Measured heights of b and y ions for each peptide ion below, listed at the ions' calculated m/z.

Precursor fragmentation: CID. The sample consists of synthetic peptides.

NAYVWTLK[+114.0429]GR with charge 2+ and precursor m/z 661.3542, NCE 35
    232.1404|14 y2
    349.1506|53 b3
    437.7483|5 y6²⁺
    448.2191|27 b4
    474.2783|29 y3
    487.2825|2 y7²⁺
    568.8142|33 y8²⁺
    587.3624|17 y4
    604.3328|25 y9²⁺
    634.2984|14 b5
    688.4100|37 y5
    735.3461|5 b6
    848.4301|6 b7
    874.4894|100 y6
    973.5578|45 y7
    1090.5680|13 b8
    1136.6211|10 y8
    1147.5895|2 b9

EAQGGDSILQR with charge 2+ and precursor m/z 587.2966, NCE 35
    175.1190|10 y1
    201.0870|2 b2
    303.1775|51 y2
    329.1456|6 b3
    386.1670|2 b4
    416.2616|100 y3
    443.1885|4 b5
    487.2567|83 y9²⁺
    522.7753|9 y10²⁺
    529.3456|18 y4
    558.2155|8 b6
    616.3777|39 y5
    645.2474|3 b7
    731.4046|27 y6
    758.3315|8 b8
    788.4261|30 y7
    845.4476|77 y8
    871.4156|6 b9
    973.5061|3 y9
    999.4742|4 b10

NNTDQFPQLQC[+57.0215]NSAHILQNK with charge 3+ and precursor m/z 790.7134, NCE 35
    229.0931|1 b2
    330.1408|1 b3
    445.1678|2 b4
    502.2984|2 y4
    573.2263|2 b5
    592.7957|3 y10²⁺
    615.3824|1 y5
    656.8250|4 y11²⁺
    713.3670|2 y12²⁺
    720.2947|6 b6
    752.4413|5 y6
    777.3963|2 y13²⁺
    817.3475|3 b7
    825.9227|100 y14²⁺
    899.4568|42 y15²⁺
    963.4861|18 y16²⁺
    1020.9996|49 y17²⁺
    1071.5234|47 y18²⁺

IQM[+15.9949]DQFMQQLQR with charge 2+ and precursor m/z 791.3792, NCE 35
    242.1499|12 b2
    303.1775|30 y2
    389.1853|10 b3
    416.2616|45 y3
    504.2122|24 b4
    539.7767|2 y8²⁺
    544.3202|89 y4
    597.2902|3 y9²⁺
    632.2708|20 b5
    670.8079|61 y10²⁺
    672.3787|100 y5
    734.8372|37 y11²⁺
    779.3392|36 b6
    803.4193|89 y6
    910.3798|42 b7
    950.4877|80 y7
    1038.4384|43 b8
    1078.5463|41 y8
    1166.4969|38 b9
    1193.5731|52 y9
    1279.5809|40 b10
    1340.6085|69 y10
    1407.6395|41 b11

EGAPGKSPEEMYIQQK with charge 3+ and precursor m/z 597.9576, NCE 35
    258.1085|9 b3
    275.1714|3 y2
    340.1923|9 y5²⁺
    403.2299|14 y3
    405.7126|11 y6²⁺
    470.2339|7 y7²⁺
    491.7274|1 b10²⁺
    516.3140|34 y4
    534.7551|2 y8²⁺
    540.2776|2 b6
    557.2477|4 b11²⁺
    583.2816|4 y9²⁺
    627.3097|3 b7
    638.7794|4 b12²⁺
    679.3774|36 y5
    690.8450|3 y11²⁺
    695.3214|4 b13²⁺
    719.3558|16 y12²⁺
    759.3506|4 b14²⁺
    767.8821|100 y13²⁺
    803.4007|3 y14²⁺
    810.4178|12 y6
    823.3799|4 b15²⁺
    939.4604|5 y7